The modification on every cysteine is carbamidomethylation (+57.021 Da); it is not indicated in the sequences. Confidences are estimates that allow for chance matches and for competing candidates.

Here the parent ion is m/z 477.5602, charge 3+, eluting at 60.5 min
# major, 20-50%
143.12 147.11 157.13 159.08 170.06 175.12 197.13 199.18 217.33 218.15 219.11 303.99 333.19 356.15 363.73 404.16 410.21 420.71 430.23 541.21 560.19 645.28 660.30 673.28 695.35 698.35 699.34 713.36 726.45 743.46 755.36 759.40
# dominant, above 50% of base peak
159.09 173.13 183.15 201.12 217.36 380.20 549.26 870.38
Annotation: [(147.11, "y1"), (159.08, "b2"), (404.16, "y3"), (541.21, "y4"), (870.38, "y7")]
Plausible peptides:
1) GTFAALSELHCD(-h2o)K	35%

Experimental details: Organism: Bos taurus. The sample: material: testes parenchyma. enzyme=trypsin. Note that the data were acquired on Q Exactive with HCD fragmentation.